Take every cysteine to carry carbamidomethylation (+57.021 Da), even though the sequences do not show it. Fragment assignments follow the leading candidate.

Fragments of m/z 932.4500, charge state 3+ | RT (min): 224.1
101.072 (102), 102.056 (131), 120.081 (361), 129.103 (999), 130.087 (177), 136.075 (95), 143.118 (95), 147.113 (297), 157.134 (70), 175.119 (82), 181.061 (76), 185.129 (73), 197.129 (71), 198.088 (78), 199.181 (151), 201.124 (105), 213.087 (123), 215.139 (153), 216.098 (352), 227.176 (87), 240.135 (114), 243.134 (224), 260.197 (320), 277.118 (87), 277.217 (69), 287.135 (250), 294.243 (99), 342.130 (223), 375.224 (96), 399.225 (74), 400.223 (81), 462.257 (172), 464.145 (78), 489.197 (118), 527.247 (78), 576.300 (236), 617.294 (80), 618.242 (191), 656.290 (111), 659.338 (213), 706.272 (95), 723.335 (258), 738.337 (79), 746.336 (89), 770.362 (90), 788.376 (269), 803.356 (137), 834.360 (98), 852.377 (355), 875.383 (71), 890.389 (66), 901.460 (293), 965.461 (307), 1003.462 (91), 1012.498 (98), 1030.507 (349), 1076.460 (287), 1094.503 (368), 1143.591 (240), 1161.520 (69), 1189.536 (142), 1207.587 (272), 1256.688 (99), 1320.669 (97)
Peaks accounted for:
147.113 → y(1) +K
260.197 → y(2) +L
375.224 → y(3) +D
462.257 → y(4) +S
576.300 → y(5) +N
723.335 → y(6) +M(+15.99)
852.377 → y(7) +E
965.461 → y(8) +L
1094.503 → y(9) +E
1207.587 → y(10) +L
1320.669 → y(11) +L
527.247 → b(5)
656.290 → b(6) +E
803.356 → b(7) +F
1076.460 → b(10) +ESG
1189.536 → b(11) +I
738.337 → b(14)^2 +SQA
129.103 → y(1)-H2O
130.087 → y(1)-NH3
659.338 → y(6)-CH4SO
788.376 → y(7)-CH4SO
834.360 → y(7)-H2O
901.460 → y(8)-CH4SO
1030.507 → y(9)-CH4SO
1143.591 → y(10)-CH4SO
287.135 → SQA internal
342.130 → PDE internal
400.223 → ISQA internal
464.145 → M(+15.99)NSD internal
489.197 → PDEF internal
618.242 → PDEFE internal
101.072 → immonium Q
102.056 → immonium E
120.081 → immonium F
Peptide matches:
- GEKPDEFESGISQALLELEM(+15.99)NSDLK	very high, 98%
Elemental formula: C119H191N29O46S | Precursor error: +2.3 ppm | Matched intensity: 71% | Bond coverage: 16 of 24 | Protein match: Small ribosomal subunit protein eS7 (RPS7, P62081) | Order not fixed by the main ion series: G1-D5, E8-G10, S12-A14

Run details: Sample origin: Homo sapiens. The sample: strain: primary human umbilical vein endothelial cells (HUVEC); material: cells; extract: nuclear protein fraction; treatment: untreated control; method: Q Exactive, data-dependent label-free. The data were collected using HCD fragmentation.